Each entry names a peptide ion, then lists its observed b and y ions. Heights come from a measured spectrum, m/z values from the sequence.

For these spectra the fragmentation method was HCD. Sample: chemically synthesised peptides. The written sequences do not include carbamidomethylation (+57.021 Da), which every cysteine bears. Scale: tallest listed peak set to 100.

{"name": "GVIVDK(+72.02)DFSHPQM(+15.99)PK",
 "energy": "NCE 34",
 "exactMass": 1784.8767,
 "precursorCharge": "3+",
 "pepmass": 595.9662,
 "peak_list": {"147.113": [32.8, "y(1)"],"157.097": [38.4, "b(2)"],"244.166": [48.7, "y(2)"],"270.181": [36.3, "b(3)"],"391.201": [12.9, "y(3)"],"420.705": [3.4, "y(7)++"],"494.239": [7.3, "y(8)++"],"519.260": [7.4, "y(4)"],"551.753": [8.0, "y(9)++"],"616.312": [100.0, "y(5)"],"651.811": [39.9, "y(10)++"],"709.324": [67.0, "y(11)++"],"753.371": [20.2, "y(6)"],"758.859": [61.4, "y(12)++"],"815.401": [14.5, "y(13)++"],"840.403": [23.6, "y(7)"],"987.472": [15.2, "y(8)"],"1102.499": [24.4, "y(9)"],"1417.642": [4.4, "y(11)"]}}

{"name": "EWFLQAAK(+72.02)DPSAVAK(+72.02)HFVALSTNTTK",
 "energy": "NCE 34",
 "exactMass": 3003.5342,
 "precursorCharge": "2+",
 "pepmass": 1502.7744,
 "peak_list": {"147.113": [7.7, "y(1)"],"248.160": [12.6, "y(2)"],"316.129": [100.0, "b(2)"],"349.208": [9.4, "y(3)"],"463.198": [93.3, "b(3)"],"463.251": [19.8, "y(4)"],"564.299": [18.4, "y(5)"],"576.282": [20.9, "b(4)"],"651.331": [52.9, "y(6)"],"704.340": [14.3, "b(5)"],"758.378": [9.0, "b(13)++"],"764.415": [36.4, "y(7)"],"775.377": [25.1, "b(6)"],"835.452": [51.4, "y(8)"],"846.414": [20.0, "b(7)"],"934.520": [22.7, "y(9)"],"1046.531": [10.6, "b(8)"],"1081.589": [58.9, "y(10)"],"1218.648": [41.2, "y(11)"],"1418.764": [15.4, "y(12)"],"1489.801": [15.1, "y(13)"],"1588.869": [11.9, "y(14)"],"1843.991": [37.7, "y(17)"],"1959.018": [8.7, "y(18)"]}}

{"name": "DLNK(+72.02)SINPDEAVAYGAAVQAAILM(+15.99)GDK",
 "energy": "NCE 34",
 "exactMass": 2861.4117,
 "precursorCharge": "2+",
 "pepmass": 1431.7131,
 "peak_list": {"147.113": [10.9, "y(1)"],"229.118": [38.9, "b(2)"],"319.161": [19.4, "y(3)"],"343.161": [37.9, "b(3)"],"466.197": [51.6, "y(4)"],"543.277": [100.0, "b(4)"],"579.281": [71.9, "y(5)"],"630.309": [17.8, "b(5)"],"692.365": [32.1, "y(6)"],"763.402": [27.9, "y(7)"],"834.439": [54.9, "y(8)"],"962.498": [42.6, "y(9)"],"1260.636": [31.9, "y(24)++"],"1260.662": [31.9, "y(13)"],"1423.725": [44.4, "y(14)"],"1494.762": [44.1, "y(15)"],"1593.830": [17.1, "y(16)"]}}

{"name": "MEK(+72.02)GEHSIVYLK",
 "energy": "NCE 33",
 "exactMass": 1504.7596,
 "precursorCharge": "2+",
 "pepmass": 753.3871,
 "peak_list": {"147.113": [99.7, "y(1)"],"260.197": [62.3, "y(2)"],"261.090": [27.2, "b(2)"],"392.668": [2.7, "b(6)++"],"423.260": [65.0, "y(3)"],"430.255": [5.7, "y(7)++"],"436.184": [16.7, "b(7)++"],"461.206": [35.1, "b(3)"],"492.726": [15.4, "b(8)++"],"518.228": [6.9, "b(4)"],"522.329": [28.1, "y(4)"],"523.287": [4.4, "y(9)++"],"542.261": [12.0, "b(9)++"],"623.346": [56.4, "y(10)++"],"623.792": [2.7, "b(10)++"],"635.413": [7.6, "y(5)"],"647.271": [8.4, "b(5)"],"680.334": [10.7, "b(11)++"],"687.867": [19.0, "y(11)++"],"722.445": [30.8, "y(6)"],"784.329": [32.6, "b(6)"],"859.504": [39.2, "y(7)"],"871.361": [56.4, "b(7)"],"984.445": [58.9, "b(8)"],"988.546": [10.5, "y(8)"],"1045.568": [73.2, "y(9)"],"1083.514": [100.0, "b(9)"],"1245.684": [35.2, "y(10)"],"1246.577": [62.1, "b(10)"],"1359.661": [15.5, "b(11)"],"1374.726": [6.1, "y(11)"]}}

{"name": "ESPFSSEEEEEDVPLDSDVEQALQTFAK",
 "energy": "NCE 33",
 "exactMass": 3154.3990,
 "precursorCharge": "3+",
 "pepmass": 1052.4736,
 "peak_list": {"147.113": [41.6, "y(1)"],"217.082": [14.1, "b(2)"],"218.150": [30.3, "y(2)"],"365.218": [33.6, "y(3)"],"461.203": [9.4, "b(4)"],"466.266": [50.7, "y(4)"],"548.235": [16.9, "b(5)"],"594.325": [33.7, "y(5)"],"635.267": [7.0, "b(6)"],"707.409": [40.1, "y(6)"],"764.310": [13.8, "b(7)"],"778.446": [49.0, "y(7)"],"831.423": [41.1, "y(15)++"],"893.352": [15.6, "b(8)"],"906.504": [31.1, "y(8)"],"1022.395": [16.2, "b(9)"],"1035.547": [100.0, "y(9)"],"1134.615": [31.0, "y(10)"],"1151.438": [11.6, "b(10)"],"1249.642": [21.0, "y(11)"],"1280.480": [10.0, "b(11)"],"1336.674": [33.7, "y(12)"],"1395.507": [19.7, "b(12)"],"1451.701": [42.9, "y(13)"],"1494.575": [15.1, "b(13)"],"1564.785": [9.9, "y(14)"],"1661.838": [33.6, "y(15)"]}}

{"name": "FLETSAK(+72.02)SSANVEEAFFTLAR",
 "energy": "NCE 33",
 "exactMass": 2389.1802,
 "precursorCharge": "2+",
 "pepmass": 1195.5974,
 "peak_list": {"175.119": [45.2, "y(1)"],"246.156": [17.2, "y(2)"],"261.160": [27.8, "b(2)"],"359.240": [9.8, "y(3)"],"390.202": [19.4, "b(3)"],"460.288": [15.1, "y(4)"],"607.356": [19.0, "y(5)"],"654.328": [6.5, "b(12)++"],"754.425": [18.1, "y(6)"],"825.462": [19.6, "y(7)"],"954.504": [18.3, "y(8)"],"1083.547": [35.7, "y(9)"],"1182.615": [16.3, "y(10)"],"1296.658": [31.9, "y(11)"],"1367.695": [25.9, "y(12)"],"1454.727": [43.3, "y(13)"],"1541.759": [100.0, "y(14)"],"1741.875": [30.5, "y(15)"]}}

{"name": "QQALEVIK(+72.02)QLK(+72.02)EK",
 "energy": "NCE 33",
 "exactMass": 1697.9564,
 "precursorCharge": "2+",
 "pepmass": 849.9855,
 "peak_list": {"147.113": [100.0, "y(1)"],"257.124": [32.7, "b(2)"],"276.155": [13.5, "y(2)"],"328.162": [14.8, "b(3)"],"476.271": [30.7, "y(3)"],"589.356": [24.6, "y(4)"],"917.530": [27.8, "y(6)"],"982.557": [17.2, "b(8)"],"1030.614": [18.9, "y(7)"],"1129.683": [24.2, "y(8)"],"1258.725": [20.8, "y(9)"]}}

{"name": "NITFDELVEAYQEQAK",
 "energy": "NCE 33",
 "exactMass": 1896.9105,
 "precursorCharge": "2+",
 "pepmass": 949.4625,
 "peak_list": {"147.113": [81.3, "y(1)"],"218.150": [37.4, "y(2)"],"228.134": [92.2, "b(2)"],"329.182": [100.0, "b(3)"],"346.208": [24.6, "y(3)"],"475.251": [43.6, "y(4)"],"476.250": [28.3, "b(4)"],"766.373": [64.8, "y(6)"],"837.410": [45.3, "y(7)"],"966.453": [73.9, "y(8)"],"1178.605": [48.7, "y(10)"],"1423.674": [40.6, "b(12)"]}}

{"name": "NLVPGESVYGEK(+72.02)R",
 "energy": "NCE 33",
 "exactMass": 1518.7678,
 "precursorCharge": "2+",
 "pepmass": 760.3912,
 "peak_list": {"175.119": [2.2, "y(1)"],"228.134": [27.2, "b(2)"],"327.203": [22.5, "b(3)"],"375.235": [5.1, "y(2)"],"504.278": [0.4, "y(3)"],"561.299": [5.6, "y(4)"],"597.293": [15.1, "y(10)++"],"646.828": [1.4, "y(11)++"],"724.362": [10.6, "y(5)"],"823.431": [3.3, "y(6)"],"910.463": [9.5, "y(7)"],"1039.505": [3.1, "y(8)"],"1096.527": [8.6, "y(9)"],"1193.580": [100.0, "y(10)"],"1292.648": [3.9, "y(11)"]}}

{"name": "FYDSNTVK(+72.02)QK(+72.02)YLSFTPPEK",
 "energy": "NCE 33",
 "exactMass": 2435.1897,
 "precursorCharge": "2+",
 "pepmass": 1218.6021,
 "peak_list": {"147.113": [2.3, "y(1)"],"276.155": [2.3, "y(2)"],"311.139": [4.3, "b(2)"],"373.208": [18.9, "y(3)"],"426.166": [6.8, "b(3)"],"470.261": [100.0, "y(4)"],"513.198": [1.6, "b(4)"],"571.309": [13.6, "y(5)"],"627.241": [1.3, "b(5)"],"718.377": [3.4, "y(6)"],"728.289": [2.7, "b(6)"],"805.409": [14.3, "y(7)"],"827.357": [0.9, "b(7)"],"918.493": [6.8, "y(8)"],"1027.473": [1.4, "b(8)"],"1081.556": [9.0, "y(9)"],"1155.532": [1.1, "b(9)"],"1281.672": [6.3, "y(10)"],"1355.648": [3.5, "b(10)"],"1409.731": [5.3, "y(11)"],"1518.711": [0.9, "b(11)"],"1609.847": [8.9, "y(12)"],"1708.916": [2.0, "y(13)"]}}